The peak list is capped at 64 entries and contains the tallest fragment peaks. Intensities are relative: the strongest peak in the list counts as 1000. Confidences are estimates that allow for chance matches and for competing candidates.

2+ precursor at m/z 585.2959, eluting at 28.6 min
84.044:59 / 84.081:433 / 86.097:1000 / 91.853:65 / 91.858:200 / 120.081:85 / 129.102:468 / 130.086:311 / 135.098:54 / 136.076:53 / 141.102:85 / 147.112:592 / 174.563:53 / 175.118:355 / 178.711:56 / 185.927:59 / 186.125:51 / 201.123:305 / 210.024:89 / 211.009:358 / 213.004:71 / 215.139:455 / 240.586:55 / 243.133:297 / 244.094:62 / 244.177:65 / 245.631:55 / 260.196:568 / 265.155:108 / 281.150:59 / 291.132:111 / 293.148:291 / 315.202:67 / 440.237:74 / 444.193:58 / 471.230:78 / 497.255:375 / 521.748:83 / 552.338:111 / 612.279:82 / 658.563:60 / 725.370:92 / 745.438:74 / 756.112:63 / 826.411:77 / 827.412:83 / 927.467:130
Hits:
1. LETTLDGHQR (prob. 0.99)
Mods: none | Precursor error: -5.5 ppm | Matched intensity: 36% | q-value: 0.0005 | Protein: Target of rapamycin complex subunit LST8 (LST8, P41318) | Residues: 242-251
Peak identities:
imm E-H2O 84.044
imm L/I 86.097
y1 175.118
a2 215.139
b2 243.133
y3 440.237
y4 497.255
y5 612.279
y6 725.370
y7 826.411
y8 927.467

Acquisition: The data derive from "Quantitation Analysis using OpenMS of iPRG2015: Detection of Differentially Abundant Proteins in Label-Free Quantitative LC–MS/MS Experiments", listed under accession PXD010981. organism=Saccharomyces cerevisiae. Conditions of this sample: strain: S288c (ATCC 204508); material: tryptic digest of whole cells with spiked-in protein digests; spike-in mixture: sample 1. Digested with trypsin. Fragmentation: HCD; instrument: Q Exactive.